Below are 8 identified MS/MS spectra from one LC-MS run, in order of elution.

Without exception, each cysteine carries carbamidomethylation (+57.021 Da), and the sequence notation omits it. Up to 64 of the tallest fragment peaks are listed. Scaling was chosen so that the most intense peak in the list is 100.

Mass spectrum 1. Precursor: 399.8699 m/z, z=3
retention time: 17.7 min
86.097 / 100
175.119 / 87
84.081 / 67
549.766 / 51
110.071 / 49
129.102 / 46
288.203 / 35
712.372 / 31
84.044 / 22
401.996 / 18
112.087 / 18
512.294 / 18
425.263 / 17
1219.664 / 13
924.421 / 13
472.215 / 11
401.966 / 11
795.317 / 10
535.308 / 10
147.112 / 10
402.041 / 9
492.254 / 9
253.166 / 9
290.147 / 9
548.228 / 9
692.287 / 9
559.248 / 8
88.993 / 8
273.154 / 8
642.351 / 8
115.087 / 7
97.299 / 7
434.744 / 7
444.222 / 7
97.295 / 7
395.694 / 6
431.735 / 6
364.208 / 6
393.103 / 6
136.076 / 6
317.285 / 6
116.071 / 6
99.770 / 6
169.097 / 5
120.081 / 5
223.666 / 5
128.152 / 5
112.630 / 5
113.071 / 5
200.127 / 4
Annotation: imm E-H2O at 84.044, imm L/I at 86.097, imm H at 110.071, imm R-NH3 at 112.087, y1 at 175.119, y2 at 288.203, y3 at 425.263, y7^2 at 434.744, RAES internal at 444.222, DRAE internal at 472.215, y8^2 at 492.254, y4 at 512.294, y9^2 at 549.766, y6 at 712.372
Proposed peptide: VDDRAESHLR (99%)
Cleavages seen: 8 of 9; Order not fixed by the main ion series: A5-E6

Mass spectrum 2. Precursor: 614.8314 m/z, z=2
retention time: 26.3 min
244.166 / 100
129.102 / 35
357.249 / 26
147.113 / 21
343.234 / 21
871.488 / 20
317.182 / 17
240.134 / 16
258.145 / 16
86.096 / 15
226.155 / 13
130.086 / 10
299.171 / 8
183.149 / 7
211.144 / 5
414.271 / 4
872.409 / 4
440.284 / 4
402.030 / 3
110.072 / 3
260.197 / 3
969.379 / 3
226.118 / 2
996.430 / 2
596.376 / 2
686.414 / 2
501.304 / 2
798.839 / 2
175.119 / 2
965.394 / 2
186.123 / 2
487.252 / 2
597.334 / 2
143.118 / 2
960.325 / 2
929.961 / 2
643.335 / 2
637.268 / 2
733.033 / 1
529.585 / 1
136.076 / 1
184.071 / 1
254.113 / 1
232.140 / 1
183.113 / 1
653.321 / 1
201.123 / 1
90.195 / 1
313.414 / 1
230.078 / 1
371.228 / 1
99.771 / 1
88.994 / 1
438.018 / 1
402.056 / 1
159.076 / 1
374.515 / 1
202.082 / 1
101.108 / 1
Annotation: imm L/I at 86.096, imm K at 101.108, y1-H2O at 129.102, y1-NH3 at 130.086, y1 at 147.113, a2 at 202.082, b2 at 230.078, y2 at 260.197, y3 at 357.249, y6 at 686.414, y8 at 871.488, b8 at 872.409
Proposed peptide: NDKGQDTLPIK (99%)
Cleavages seen: 6 of 10; Order not fixed by the main ion series: N1-D2, G4-Q5, D6-L8

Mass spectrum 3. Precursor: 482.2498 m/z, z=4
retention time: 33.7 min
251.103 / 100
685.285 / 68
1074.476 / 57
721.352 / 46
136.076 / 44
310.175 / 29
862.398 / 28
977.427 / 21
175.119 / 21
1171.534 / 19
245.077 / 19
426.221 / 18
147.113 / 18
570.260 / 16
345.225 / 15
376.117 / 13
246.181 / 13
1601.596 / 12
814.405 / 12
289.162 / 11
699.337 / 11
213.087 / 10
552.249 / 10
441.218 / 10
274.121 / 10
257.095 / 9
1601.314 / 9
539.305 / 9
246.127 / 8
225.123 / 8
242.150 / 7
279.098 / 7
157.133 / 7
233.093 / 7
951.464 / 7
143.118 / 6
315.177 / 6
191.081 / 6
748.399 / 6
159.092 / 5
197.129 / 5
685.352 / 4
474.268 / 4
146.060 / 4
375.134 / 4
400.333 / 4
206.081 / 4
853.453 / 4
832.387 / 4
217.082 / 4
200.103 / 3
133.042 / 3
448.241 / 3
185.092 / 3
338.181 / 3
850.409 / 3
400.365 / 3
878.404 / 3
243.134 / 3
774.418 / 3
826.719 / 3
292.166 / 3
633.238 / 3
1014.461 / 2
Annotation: y1 at 175.119, y3 at 345.225, y4 at 474.268, y7-CH4SO at 814.405, y7 at 878.404, y8-CH4SO at 951.464
Proposed peptide: LKAQLEEVHEQM[Oxidation]EGLR (90%)
Cleavages seen: 4 of 15; Order not fixed by the main ion series: L1-H9, E10-M12, G14-L15

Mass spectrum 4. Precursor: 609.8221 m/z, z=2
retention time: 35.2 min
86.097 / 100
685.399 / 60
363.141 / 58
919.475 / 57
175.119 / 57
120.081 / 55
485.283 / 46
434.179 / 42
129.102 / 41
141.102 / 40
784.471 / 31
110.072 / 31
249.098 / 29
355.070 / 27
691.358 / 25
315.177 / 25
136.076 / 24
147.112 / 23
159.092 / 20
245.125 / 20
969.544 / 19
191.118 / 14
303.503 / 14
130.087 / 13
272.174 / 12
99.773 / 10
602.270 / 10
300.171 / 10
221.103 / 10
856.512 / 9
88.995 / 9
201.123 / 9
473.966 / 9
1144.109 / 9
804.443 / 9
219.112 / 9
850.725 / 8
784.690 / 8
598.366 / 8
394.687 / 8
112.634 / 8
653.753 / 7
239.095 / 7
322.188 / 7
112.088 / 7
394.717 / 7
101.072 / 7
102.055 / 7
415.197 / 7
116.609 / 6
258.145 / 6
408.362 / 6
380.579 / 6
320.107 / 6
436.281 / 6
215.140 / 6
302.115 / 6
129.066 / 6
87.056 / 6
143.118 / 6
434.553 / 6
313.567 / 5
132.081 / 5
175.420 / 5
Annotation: imm L/I at 86.097, imm E at 102.055, y1-H2O at 129.102, y1-NH3 at 130.087, y1 at 147.112, imm W at 159.092, y2-H2O at 258.145, a2 at 272.174, b2 at 300.171, b3 at 415.197, y6 at 691.358, y7 at 804.443, y8 at 919.475
Proposed peptide: IWDLASKEEK (90%)
Cleavages seen: 4 of 9; Order not fixed by the main ion series: I1-W2, A5-E9

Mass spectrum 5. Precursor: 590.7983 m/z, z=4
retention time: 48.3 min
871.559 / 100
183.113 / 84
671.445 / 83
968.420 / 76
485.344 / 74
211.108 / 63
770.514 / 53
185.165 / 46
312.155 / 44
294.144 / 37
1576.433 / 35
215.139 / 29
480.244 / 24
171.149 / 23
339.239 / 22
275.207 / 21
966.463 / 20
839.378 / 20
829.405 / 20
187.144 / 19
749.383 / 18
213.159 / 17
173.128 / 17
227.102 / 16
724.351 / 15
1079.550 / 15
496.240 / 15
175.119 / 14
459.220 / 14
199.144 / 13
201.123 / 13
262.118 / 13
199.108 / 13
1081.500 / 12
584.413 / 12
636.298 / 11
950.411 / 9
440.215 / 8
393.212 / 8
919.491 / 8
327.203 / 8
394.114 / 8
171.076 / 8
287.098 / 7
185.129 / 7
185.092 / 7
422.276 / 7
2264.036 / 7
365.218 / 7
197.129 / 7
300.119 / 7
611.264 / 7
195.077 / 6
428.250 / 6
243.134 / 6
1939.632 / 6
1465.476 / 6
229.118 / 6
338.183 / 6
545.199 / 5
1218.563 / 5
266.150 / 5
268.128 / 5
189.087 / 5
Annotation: a2 at 171.149, b2 at 199.144, y2 at 275.207, b3 at 327.203, y3 at 422.276, b4 at 428.250, y6 at 829.405, y7 at 966.463, y8 at 1079.550
Proposed peptide: VVQTLDPENDGIIHYEDFKK (90%)
Cleavages seen: 8 of 19; Order not fixed by the main ion series: L5-I12, Y15-D17
Likely also present: VLEDIDSFDK (2+), giving b2 at 213.159, y4 at 496.240, y5 at 611.264, y6 at 724.351, y7 at 839.378, y8 at 968.420, y9 at 1081.500

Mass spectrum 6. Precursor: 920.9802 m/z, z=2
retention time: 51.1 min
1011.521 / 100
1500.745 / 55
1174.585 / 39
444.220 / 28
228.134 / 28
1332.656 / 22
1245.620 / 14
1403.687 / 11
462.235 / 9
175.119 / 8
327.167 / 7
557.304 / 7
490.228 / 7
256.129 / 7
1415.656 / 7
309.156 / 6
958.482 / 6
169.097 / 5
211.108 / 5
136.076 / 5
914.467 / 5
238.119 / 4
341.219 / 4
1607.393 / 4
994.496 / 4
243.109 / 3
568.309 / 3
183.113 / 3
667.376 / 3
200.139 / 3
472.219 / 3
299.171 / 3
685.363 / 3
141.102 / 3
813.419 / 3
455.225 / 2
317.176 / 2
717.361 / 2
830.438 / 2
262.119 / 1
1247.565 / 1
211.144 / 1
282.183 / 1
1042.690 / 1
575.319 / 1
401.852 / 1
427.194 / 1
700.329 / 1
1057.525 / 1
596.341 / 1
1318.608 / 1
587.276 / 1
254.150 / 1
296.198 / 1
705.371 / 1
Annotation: imm Y at 136.076, PA-CO internal at 141.102, PA internal at 169.097, y1 at 175.119, a2 at 200.139, b2-NH3 at 211.108, LP internal at 211.144, b2 at 228.134, PAS-H2O internal at 238.119, PAS internal at 256.129, LPA internal at 282.183, PTQ-H2O internal at 309.156, PTQ internal at 327.167, b3 at 341.219, y4-NH3 at 427.194, y4 at 444.220, PTQQ internal at 455.225, YPTQ internal at 490.228, y5 at 557.304, PTQQL internal at 568.309, b6 at 596.341, b7 at 667.376, y6 at 685.363, y7 at 813.419, b8 at 830.438, y8 at 914.467, y9-NH3 at 994.496, y9 at 1011.521, y10 at 1174.585, y11 at 1245.620, y12 at 1332.656, y13 at 1403.687, y14 at 1500.745
Proposed peptide: LNLPASAYPTQQLPGDR (99%)
Cleavages seen: 13 of 16; Order not fixed by the main ion series: L1-N2, P14-D16

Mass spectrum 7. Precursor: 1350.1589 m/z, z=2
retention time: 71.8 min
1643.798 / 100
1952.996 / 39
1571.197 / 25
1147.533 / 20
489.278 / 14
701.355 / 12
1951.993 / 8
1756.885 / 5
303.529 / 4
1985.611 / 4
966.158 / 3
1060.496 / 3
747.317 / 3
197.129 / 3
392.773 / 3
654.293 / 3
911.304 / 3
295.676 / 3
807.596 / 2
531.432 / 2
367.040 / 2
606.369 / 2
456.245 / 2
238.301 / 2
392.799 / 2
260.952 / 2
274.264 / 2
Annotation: PV internal at 197.129, b5 at 456.245, y4 at 489.278, y6 at 701.355, b7 at 747.317, y10 at 1060.496, y11 at 1147.533, y16 at 1643.798, y17 at 1756.885, y19 at 1952.996
Proposed peptide: GGLLDCMPVLPTNALSGTSNPDNLSR (90%)
Cleavages seen: 8 of 25; Order not fixed by the main ion series: G1-D5, C6-M7, P8-V9, P11-L15, G17-N20, P21-D22, N23-R26

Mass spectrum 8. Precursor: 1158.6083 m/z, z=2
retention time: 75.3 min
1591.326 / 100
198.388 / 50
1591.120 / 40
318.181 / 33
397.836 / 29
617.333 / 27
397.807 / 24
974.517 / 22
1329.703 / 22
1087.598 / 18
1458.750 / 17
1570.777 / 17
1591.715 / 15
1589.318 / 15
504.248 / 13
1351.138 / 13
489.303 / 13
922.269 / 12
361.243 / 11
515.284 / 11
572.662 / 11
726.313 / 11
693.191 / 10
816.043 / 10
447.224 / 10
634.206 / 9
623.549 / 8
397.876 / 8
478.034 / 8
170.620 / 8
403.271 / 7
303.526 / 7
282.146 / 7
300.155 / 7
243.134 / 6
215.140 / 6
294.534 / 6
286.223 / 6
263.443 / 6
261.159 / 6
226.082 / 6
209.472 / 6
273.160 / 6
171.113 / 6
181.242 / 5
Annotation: b2 at 171.113, IEG-H2O internal at 282.146, IEG internal at 300.155, b3 at 318.181, y3 at 361.243, GFIE internal at 447.224, y4 at 489.303, b6 at 617.333, y8 at 974.517, y9 at 1087.598, y11 at 1329.703, y12 at 1458.750
Proposed peptide: IGFIEGIQENQINEIEQLTK (90%)
Cleavages seen: 9 of 19; Order not fixed by the main ion series: I1-G2, I4-G6, I7-Q8, N10-Q11, N13-E16, L18-K20

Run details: The specimen is from Schistosoma mansoni. Experimental condition: material: esophageal fragment; time: adult, 45 days after mouse infection. Digestion: trypsin.